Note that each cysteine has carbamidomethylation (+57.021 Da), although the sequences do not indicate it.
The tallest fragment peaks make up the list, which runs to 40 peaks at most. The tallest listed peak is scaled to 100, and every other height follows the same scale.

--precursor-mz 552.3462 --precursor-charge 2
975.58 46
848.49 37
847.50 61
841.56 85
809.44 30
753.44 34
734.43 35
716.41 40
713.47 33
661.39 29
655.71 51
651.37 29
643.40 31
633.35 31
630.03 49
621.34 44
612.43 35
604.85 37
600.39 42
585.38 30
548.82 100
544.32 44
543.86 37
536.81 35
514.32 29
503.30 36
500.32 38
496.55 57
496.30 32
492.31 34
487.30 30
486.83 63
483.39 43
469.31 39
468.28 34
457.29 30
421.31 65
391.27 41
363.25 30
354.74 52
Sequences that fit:
1) KKIIETKML (confidence 0.99)
PTMs: none | Theoretical neutral mass: 1102.6784 Da | Backbone bonds with an ion: 7 of 8 | Protein match: V-type proton ATPase subunit D (ATP6V1D, Q9Y5K8) | Location: 49-57
Explained peaks:
975.58 46 = y8+
848.49 37 = y7+ isotope
847.50 61 = y7+
841.56 85 = b7+
809.44 30 = ?
753.44 34 = ?
734.43 35 = y6+
716.41 40 = ?
713.47 33 = b6+
661.39 29 = ?
655.71 51 = ?
651.37 29 = ?
643.40 31 = ?
633.35 31 = ?
630.03 49 = ?
621.34 44 = y5+
612.43 35 = b5+
604.85 37 = ?
600.39 42 = ?
585.38 30 = ?
548.82 100 = ?
544.32 44 = ?
543.86 37 = ?
536.81 35 = ?
514.32 29 = ?
503.30 36 = ?
500.32 38 = ?
496.55 57 = ?
496.30 32 = ?
492.31 34 = y4+
487.30 30 = ?
486.83 63 = ?
483.39 43 = b4+
469.31 39 = ?
468.28 34 = ?
457.29 30 = ?
421.31 65 = ?
391.27 41 = y3+
363.25 30 = ?
354.74 52 = ?

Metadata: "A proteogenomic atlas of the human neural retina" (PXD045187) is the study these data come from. Sample organism: Homo sapiens. Cleaved with chymotrypsin. These spectra were measured on timsTOF Pro 2. Fragment tolerance: 0.5 m/z.